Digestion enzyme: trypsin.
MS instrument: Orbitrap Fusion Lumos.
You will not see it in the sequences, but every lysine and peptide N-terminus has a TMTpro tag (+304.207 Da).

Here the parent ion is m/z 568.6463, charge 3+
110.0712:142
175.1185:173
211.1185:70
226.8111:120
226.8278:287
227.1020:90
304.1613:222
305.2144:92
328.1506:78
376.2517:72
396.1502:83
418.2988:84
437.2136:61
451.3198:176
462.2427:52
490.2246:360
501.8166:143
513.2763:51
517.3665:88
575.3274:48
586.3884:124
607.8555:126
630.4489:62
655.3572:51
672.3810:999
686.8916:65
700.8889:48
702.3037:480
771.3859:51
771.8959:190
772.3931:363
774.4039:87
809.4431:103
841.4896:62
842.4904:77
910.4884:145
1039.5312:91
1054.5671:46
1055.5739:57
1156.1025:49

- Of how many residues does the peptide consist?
  12 amino acid residues.

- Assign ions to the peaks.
    175.1185 y1
  304.1613 y2
  305.2144 cleaved tag
  418.2988 b1
  490.2246 y4
  501.8166 b6++
  517.3665 b2
  607.8555 b8++
  630.4489 b3
  700.8889 b10++
  702.3037 y6

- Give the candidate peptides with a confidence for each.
  1. IVLTRDPDGEER: 99%

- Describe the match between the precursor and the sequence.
  By calculation the m/z is 568.6464, which means an error of -0.2 ppm.

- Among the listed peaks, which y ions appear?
  y1, y2, y4 and y6.

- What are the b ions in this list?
  b1, b2, b3, b6, b8 and b10.